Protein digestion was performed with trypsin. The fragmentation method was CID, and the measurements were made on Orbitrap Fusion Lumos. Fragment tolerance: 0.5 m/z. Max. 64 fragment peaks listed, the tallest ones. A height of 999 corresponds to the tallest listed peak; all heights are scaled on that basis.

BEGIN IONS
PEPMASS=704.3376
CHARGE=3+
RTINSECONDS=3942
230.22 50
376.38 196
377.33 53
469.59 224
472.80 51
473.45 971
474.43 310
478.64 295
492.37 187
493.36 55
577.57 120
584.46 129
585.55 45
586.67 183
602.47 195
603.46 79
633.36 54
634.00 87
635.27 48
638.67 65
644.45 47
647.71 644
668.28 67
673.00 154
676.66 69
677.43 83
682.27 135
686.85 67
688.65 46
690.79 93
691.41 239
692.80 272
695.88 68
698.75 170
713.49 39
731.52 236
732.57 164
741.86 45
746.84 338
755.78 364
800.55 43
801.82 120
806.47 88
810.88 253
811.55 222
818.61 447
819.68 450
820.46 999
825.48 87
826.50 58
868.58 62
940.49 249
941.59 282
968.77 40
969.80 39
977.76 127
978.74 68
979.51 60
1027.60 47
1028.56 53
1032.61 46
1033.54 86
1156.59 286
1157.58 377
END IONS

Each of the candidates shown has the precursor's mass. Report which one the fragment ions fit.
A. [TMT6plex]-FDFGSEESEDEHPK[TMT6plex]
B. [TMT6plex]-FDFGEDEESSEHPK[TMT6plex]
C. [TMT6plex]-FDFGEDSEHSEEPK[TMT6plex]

Result: C, [TMT6plex]-FDFGEDSEHSEEPK[TMT6plex].

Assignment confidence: secure
Ions assigned: 376.38 -> y1, 473.45 -> y2, 474.43 -> y2 iso1, 478.64 -> y6++, 492.37 -> b2, 493.36 -> b2 iso1, 577.57 -> y8-H2O++, 584.46 -> y3-H2O, 585.55 -> y3-H2O iso1, 586.67 -> y8++, 602.47 -> y3, 603.46 -> y3 iso1, 647.71 -> b9++, 690.79 -> b10++, 698.75 -> prec-H2O+++, 713.49 -> y4-H2O, 731.52 -> y4, 755.78 -> b11++, 800.55 -> y5-H2O, 818.61 -> y5, 819.68 -> b12++, 825.48 -> b5, 826.50 -> b5 iso1, 940.49 -> b6, 1027.60 -> b7, 1156.59 -> b8